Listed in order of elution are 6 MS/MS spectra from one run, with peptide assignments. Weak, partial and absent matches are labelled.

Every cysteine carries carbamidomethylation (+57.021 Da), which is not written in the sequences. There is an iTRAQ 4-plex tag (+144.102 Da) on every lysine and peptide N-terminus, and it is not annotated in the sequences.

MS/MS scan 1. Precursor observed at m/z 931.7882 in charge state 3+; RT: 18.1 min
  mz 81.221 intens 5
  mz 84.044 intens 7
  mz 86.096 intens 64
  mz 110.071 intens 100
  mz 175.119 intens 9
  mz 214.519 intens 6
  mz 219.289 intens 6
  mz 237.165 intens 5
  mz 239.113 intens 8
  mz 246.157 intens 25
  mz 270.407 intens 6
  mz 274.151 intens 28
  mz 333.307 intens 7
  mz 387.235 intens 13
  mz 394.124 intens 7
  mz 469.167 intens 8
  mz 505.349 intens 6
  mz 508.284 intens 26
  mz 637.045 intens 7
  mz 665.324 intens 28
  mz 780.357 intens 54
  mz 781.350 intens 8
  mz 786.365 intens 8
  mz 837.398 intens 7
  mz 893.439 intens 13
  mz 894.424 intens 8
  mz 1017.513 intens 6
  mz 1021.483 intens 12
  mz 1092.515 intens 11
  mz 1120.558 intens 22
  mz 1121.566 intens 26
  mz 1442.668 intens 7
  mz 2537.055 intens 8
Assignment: EIYDDLQALHTDDPLTWDYVAR
Probability: 0.99
Other possibilities: -
Residues whose order the peaks leave open: Y3-D4, L9-D13, P14-D18, Y19-V20
Marked peaks: immonium H (110.071), immonium L/I (86.096), b5 (780.357), b1 (274.151), b4 (665.324), y9 iso1 (1121.566), y4 (508.284), y2 (246.157), y9 (1120.558), b6 (893.439), b2 (387.235), b7 (1021.483), b8 (1092.515), y1 (175.119), int. HTDD (469.167), y13-17^2 (786.365), int. HT (239.113), int. YDD (394.124), immonium E-18 (84.044), b13^2 (837.398)

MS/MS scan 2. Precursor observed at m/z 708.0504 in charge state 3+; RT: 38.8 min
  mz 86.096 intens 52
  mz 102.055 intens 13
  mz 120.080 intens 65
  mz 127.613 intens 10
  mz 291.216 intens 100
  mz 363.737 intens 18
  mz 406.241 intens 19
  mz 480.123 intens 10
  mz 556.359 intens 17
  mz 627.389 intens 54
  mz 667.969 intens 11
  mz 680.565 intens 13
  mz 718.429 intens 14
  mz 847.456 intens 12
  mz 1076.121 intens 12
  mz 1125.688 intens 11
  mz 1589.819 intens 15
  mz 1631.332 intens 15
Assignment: GLLQAVDDFTAEAQLDK
Probability: 0.90
Other possibilities: -
Residues whose order the peaks leave open: G1-Q4, V6-A11, A13-L15
Marked peaks: y1 (291.216), immonium F (120.080), b5 (627.389), immonium L/I (86.096), y2 (406.241), b4 (556.359), y5 (718.429), immonium E (102.055), y6 (847.456)

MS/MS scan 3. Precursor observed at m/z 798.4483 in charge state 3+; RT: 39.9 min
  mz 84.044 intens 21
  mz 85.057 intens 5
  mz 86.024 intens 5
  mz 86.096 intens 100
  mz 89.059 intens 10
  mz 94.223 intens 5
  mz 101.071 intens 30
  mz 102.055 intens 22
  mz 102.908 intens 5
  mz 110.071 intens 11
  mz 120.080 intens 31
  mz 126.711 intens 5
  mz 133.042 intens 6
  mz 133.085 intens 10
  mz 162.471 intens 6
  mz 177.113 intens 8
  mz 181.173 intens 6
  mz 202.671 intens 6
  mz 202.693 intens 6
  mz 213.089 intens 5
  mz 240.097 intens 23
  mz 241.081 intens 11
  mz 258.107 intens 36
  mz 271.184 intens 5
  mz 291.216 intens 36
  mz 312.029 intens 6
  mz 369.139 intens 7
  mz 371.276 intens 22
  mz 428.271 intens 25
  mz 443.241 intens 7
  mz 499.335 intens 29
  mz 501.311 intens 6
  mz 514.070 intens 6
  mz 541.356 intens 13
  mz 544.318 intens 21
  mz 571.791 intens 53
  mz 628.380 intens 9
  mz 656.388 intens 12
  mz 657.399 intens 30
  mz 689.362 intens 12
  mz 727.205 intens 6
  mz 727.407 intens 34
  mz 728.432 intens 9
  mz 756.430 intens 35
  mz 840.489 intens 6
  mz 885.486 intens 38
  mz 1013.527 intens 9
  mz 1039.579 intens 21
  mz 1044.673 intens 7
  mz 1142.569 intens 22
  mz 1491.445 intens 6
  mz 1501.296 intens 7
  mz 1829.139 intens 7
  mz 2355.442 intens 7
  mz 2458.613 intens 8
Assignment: LIQEQEQELVGALAADLHK
Probability: 0.99
Other possibilities: -
Residues whose order the peaks leave open: L1-I2, L9-A15
Marked peaks: immonium L/I (86.096), b6 (885.486), int. QE (258.107), y1 (291.216), b5 (756.430), immonium Q (101.071), b3 (499.335), y2 (428.271), int. QE-18 (240.097), b2 (371.276), immonium E (102.055), b8 (1142.569), immonium E-18 (84.044), y3 (541.356), y4 (656.388), immonium H (110.071), b4 (628.380), b7 (1013.527), y3^2 (271.184)

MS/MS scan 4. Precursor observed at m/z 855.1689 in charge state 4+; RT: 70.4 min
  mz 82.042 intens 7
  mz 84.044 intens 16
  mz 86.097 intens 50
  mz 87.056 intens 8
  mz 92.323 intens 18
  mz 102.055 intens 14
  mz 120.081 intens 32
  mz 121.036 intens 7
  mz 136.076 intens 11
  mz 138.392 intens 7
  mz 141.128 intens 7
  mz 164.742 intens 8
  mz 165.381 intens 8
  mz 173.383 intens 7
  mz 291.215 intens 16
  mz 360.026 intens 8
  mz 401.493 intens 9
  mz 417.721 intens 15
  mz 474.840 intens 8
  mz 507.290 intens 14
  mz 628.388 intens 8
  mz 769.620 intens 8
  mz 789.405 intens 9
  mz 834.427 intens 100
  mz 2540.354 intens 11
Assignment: VLTCTDLEQGPNFFLDFENAQPTESEK
Probability: 0.60
Other possibilities: anything else 0.40
Marked peaks: b6 (834.427), immonium L/I (86.097), immonium F (120.081), y1 (291.215), immonium E-18 (84.044), y6^2 (417.721), y3 (507.290), immonium E (102.055), immonium N (87.056)

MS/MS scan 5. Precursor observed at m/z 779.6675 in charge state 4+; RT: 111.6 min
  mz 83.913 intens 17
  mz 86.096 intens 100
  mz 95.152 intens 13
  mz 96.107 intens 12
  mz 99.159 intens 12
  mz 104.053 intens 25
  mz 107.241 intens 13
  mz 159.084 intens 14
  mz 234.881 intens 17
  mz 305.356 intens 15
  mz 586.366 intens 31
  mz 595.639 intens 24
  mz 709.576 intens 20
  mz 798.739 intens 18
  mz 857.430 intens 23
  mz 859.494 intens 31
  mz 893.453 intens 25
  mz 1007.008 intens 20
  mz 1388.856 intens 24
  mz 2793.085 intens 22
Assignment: QSPEHNLTHPELSVAVEMLSSVALINR
Probability: 0.60
Other possibilities: anything else 0.40
Marked peaks: immonium L/I (86.096), y8 (859.494), y5 (586.366), immonium M (104.053), b15^3 (595.639), b14^2 (857.430), b17^2 (1007.008)

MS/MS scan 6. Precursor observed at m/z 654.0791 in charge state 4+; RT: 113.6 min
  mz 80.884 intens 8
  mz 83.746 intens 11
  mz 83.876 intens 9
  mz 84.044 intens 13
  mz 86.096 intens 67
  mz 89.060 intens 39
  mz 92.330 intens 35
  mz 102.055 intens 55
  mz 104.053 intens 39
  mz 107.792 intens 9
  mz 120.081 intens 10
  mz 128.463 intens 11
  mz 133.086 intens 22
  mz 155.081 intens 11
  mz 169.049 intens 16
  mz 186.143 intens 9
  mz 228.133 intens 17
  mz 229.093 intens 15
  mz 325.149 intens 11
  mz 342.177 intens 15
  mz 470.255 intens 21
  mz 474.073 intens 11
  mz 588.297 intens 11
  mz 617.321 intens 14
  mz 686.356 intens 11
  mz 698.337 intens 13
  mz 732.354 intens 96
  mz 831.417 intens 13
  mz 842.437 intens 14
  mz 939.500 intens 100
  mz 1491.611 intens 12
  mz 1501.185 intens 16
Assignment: ETIEDVEEMLNNLPGVTSVHSR
Probability: 0.90
Other possibilities: -
Residues whose order the peaks leave open: E1-E4, E7-L13, G15-V16, T17-R22
Marked peaks: y9 (939.500), b5 (732.354), immonium L/I (86.096), immonium E (102.055), immonium M (104.053), y9^2 (470.255), int. LN (228.133), int. LNN (342.177), int. NN (229.093), y8 (842.437), b4 (617.321), b6 (831.417), immonium E-18 (84.044), int. PG (155.081), y6 (686.356)

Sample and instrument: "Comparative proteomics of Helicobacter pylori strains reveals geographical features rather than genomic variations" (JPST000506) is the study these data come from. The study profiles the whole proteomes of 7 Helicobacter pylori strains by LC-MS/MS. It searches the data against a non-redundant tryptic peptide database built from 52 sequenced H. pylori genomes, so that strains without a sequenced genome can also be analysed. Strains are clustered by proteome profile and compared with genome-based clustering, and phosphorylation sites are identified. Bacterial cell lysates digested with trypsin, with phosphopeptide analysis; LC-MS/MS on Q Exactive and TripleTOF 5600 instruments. Proteolysis: trypsin.